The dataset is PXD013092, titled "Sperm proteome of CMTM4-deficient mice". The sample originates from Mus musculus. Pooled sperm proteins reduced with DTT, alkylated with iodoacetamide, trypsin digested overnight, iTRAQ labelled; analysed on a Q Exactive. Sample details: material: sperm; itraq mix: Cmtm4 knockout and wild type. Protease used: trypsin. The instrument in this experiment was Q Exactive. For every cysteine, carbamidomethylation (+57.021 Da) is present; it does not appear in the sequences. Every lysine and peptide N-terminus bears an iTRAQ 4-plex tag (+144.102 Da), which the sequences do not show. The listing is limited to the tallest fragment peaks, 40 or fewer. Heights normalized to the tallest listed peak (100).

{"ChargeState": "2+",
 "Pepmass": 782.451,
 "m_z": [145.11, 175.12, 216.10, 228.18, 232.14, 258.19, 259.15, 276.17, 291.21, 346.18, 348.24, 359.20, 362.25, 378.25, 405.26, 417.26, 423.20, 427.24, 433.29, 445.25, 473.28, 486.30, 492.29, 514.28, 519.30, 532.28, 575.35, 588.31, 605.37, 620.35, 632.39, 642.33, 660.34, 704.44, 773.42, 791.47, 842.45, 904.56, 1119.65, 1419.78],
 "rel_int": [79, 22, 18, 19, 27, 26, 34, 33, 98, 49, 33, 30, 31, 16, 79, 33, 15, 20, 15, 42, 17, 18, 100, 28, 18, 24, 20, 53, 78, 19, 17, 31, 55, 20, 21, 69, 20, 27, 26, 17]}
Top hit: NSVSQISVLSGGK (very high)
Molecular formula: C61[13C]6H118N18[15N]2O22
Calculated mass: 1562.8872 Da
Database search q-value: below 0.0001
Organism: Mus musculus
Order not shown by the fragments: none
Matched peaks: 145.11 is intact tag | 216.10 is int SQ | 259.15 is b(1) | 291.21 is y(1) | 346.18 is b(2) | 348.24 is y(2) | 405.26 is y(3) | 417.26 is a(3) | 427.24 is b(3)-H2O | 445.25 is b(3) | 492.29 is y(4) | 514.28 is b(4)-H2O | 532.28 is b(4) | 605.37 is y(5) | 642.33 is b(5)-H2O | 660.34 is b(5) | 704.44 is y(6) | 773.42 is b(6) | 791.47 is y(7) | 842.45 is b(7)-H2O | 904.56 is y(8) | 1119.65 is y(10)